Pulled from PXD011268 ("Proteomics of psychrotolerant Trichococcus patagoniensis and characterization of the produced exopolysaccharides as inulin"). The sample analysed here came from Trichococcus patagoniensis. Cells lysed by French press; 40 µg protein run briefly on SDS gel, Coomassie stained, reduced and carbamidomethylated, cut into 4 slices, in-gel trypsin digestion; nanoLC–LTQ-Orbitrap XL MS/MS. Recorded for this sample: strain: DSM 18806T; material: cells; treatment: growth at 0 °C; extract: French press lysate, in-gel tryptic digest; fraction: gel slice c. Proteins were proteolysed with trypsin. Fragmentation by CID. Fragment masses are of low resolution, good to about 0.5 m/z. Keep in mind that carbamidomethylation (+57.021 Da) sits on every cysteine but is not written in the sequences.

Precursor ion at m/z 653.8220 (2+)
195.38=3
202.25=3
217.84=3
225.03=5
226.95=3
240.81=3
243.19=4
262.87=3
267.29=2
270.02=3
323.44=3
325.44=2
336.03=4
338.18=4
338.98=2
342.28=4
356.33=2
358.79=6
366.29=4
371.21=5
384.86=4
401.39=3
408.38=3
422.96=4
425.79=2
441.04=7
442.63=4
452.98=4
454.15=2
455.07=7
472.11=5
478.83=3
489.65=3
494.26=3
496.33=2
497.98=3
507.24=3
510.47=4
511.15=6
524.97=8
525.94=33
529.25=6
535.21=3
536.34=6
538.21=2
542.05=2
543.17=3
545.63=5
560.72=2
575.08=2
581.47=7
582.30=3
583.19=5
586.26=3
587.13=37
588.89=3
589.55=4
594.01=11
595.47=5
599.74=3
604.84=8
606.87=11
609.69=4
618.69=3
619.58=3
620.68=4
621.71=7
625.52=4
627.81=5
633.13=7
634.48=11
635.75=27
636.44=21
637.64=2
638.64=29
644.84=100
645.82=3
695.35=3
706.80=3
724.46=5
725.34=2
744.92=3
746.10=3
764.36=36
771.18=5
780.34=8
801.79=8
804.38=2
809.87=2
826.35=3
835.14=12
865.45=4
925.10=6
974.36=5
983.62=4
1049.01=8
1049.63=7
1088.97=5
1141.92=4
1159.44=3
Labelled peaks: {"217.84": "y2", "240.81": "b2-NH3", "455.07": "b4-NH3", "472.11": "b4", "524.97": "b5-H2O or y10++", "525.94": "b5-NH3", "543.17": "b5", "594.01": "y5", "633.13": "y6-H2O", "644.84": "parent-H2O++", "764.36": "y7", "835.14": "y8", "974.36": "b9"}
Best hit: QETLALGNM(ox)DAK
Conf.: 0.99
Modifications: oxidation on M9
Elemental formula: C53H91N15O21S
Monoisotopic mass: 1305.6235 Da
Precursor error: +4.6 ppm
Matched intensity: 34%
Bond coverage: 5 of 11
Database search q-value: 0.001
From protein: GDP-mannose 4,6-dehydratase (gmd, A0A2T5IQ36)
Precursor neutral mass: 1305.629 Da
Order not shown by the fragments: Q1-L4, L6-G7, N8-M9, A11-K12